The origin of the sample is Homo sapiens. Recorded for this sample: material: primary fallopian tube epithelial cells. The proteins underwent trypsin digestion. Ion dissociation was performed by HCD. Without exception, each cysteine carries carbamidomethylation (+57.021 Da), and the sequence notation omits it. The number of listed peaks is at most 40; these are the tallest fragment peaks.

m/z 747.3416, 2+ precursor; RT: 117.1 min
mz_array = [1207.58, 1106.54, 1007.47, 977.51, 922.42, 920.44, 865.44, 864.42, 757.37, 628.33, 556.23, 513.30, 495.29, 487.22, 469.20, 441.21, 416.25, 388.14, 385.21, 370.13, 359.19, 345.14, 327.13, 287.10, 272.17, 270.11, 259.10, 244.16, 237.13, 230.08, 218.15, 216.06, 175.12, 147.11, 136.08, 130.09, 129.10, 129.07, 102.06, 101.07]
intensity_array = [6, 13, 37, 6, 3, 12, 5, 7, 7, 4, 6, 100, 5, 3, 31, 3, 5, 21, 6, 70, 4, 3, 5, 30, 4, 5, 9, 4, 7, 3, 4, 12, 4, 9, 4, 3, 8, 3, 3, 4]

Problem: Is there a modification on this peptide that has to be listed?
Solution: Affirmative: carbamylation on the N-terminus.

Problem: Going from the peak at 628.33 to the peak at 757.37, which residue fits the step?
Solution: The gap amounts to 129.04; the matching residue is glutamate (E) at residue mass 129.04.

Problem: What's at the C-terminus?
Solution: Lysine, written K.

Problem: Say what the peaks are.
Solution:
* 147.11 = y(1)+
* 218.15 = y(2)+
* 416.25 = y(4)+
* 513.30 = y(5)+
* 628.33 = y(6)+
* 757.37 = y(7)+
* 920.44 = y(8)+
* 1007.47 = y(9)+
* 1106.54 = y(10)+
* 1207.58 = y(11)+
* 216.06 = b(2)+
* 287.10 = b(3)+
* 388.14 = b(4)+
* 487.22 = b(5)+
* 129.10 = y(1)-H2O+
* 130.09 = y(1)-NH3+
* 495.29 = y(5)-H2O+
* 370.13 = b(4)-H2O+
* 469.20 = b(5)-H2O+
* 556.23 = b(6)-H2O+
* 259.10 = a(3)+
* 359.19 = internal ATVS
* 102.06 = imm E
* 136.08 = imm Y

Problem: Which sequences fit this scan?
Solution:
1) [Carbamyl]-GDATVSYEDPPTAK (99%)

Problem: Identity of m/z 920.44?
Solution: The signal at m/z 920.44 is annotated y(8)+: the last 8 residues (YEDPPTAK), charge 1+.

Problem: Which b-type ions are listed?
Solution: b2, b3, b4 and b5.